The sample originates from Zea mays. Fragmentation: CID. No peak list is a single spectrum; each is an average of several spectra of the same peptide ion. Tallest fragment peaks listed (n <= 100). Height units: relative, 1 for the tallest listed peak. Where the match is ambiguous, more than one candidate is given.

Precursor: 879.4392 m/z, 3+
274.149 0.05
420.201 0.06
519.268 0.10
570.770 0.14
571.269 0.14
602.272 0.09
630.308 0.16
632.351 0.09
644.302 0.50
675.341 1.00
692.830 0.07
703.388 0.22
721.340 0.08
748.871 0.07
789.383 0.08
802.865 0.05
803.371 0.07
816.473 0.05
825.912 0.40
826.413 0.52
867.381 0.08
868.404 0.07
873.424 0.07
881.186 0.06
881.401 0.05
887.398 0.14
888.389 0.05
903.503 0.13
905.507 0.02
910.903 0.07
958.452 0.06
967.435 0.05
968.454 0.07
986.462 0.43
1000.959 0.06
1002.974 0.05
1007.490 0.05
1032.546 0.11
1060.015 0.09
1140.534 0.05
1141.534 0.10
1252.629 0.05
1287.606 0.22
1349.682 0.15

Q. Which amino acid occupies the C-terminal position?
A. K, lysine.

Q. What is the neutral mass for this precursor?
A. (m/z − 1.00728) × 3 = 2635.296 Da.

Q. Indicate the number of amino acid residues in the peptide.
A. Residues: 25.

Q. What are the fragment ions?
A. 420.20 y4, 519.27 y5, 632.35 y6, 703.39 y7, 816.47 y8, 903.50 y9, 1032.55 y10, 1252.63 y12, 1349.68 y13, 675.34 y13(2+), 748.87 y14(2+), 825.91 y16(2+), 602.27 b5, 887.40 b8, 986.46 b9, 1140.53 b11, 570.77 b11(2+), 1287.61 b12, 644.30 b12(2+), 692.83 b13(2+), 721.34 b14(2+), 802.87 b15(2+), 867.38 b16(2+), 910.90 b17(2+), 967.44 b18(2+), 1002.97 b19(2+), 968.45 b9-H2O, 958.45 b18-H2O(2+), 873.42 precursor-H2O(3+), 571.27 b11(2+) M+1, 803.37 b15(2+) M+1, 826.41 y16(2+) M+1, 888.39 b8 M+1

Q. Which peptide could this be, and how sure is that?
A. PFHGYLGDVPGFPGYESLAIVDGTK
Match confidence: 0.99
Not ruled out: none close

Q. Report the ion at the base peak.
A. m/z 675.341, ion y13(2+), the last 13 residues (PGYESLAIVDGTK), charge 2+.